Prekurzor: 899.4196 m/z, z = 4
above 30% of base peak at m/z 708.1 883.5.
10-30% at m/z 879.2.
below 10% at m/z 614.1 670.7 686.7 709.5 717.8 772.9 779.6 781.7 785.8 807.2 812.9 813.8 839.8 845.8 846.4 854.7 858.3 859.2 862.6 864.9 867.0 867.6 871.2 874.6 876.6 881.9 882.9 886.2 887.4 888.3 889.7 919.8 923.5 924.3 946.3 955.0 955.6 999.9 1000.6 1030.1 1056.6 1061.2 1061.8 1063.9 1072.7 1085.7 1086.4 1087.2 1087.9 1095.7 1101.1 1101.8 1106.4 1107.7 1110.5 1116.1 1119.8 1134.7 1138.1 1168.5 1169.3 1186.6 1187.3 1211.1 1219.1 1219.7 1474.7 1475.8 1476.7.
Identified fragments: none
Suggested sequence: not identified
Neutral mass: 3593.649 Da

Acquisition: The sample under study is from Homo sapiens. Sample details: strain: HEK293T; material: Flag-immunopurified G6PD from cells; genotype: G6PD site-specific acetyl-lysine K432; extract: in-gel trypsin digest of G6PD band. The digestion used trypsin. Recorded with CID fragmentation (instrument: LTQ Orbitrap). Expect fragment mass errors of up to 0.5 m/z.